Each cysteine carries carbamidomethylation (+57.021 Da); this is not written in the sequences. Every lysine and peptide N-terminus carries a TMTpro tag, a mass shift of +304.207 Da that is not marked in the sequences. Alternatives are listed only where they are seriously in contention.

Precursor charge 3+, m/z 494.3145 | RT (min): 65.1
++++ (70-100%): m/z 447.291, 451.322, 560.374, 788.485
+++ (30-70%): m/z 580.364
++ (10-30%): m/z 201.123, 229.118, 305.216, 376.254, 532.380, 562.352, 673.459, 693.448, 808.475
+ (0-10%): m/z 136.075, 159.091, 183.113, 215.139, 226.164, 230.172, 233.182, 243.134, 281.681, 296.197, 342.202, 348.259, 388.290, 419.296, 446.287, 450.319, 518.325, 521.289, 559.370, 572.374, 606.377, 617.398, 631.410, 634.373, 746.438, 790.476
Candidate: AAILDLEK
Probability: 99%
Not ruled out: -
Molecular formula: C55[13C]14H119N11[15N]4O19
Calculated mass: 1479.9158 Da
Precursor mass error: +4.0 ppm
Explained intensity: 89%
Bond coverage: 7 of 7
From protein: Early endosome antigen 1 (EEA1, Q15075)
Protein positions: 885-892
Organism: Homo sapiens
Neutral mass: 1479.922 Da
Order taken from the database: none
Peak identities: 201.123 LD-CO internal | 215.139 LE-CO internal | 226.164 y1++ | 229.118 LD internal | 243.134 LE internal | 281.681 y2-H2O++ | 305.216 whole tag | 342.202 ILD internal | 348.259 a1 | 376.254 b1 | 419.296 a2 | 447.291 b2 | 451.322 y1 | 532.380 a3 | 560.374 b3 | 562.352 y2-H2O | 580.364 y2 | 673.459 b4 | 693.448 y3 | 788.485 b5 | 808.475 y4

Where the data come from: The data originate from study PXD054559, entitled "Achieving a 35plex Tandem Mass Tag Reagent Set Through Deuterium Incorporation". Sample species: Homo sapiens. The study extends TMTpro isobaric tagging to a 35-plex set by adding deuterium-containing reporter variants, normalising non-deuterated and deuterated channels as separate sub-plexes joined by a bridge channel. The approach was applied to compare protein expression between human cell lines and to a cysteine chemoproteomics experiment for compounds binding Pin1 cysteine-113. Experimental condition: material: cells. The sample was digested using trypsin. MS/MS fragmentation: HCD.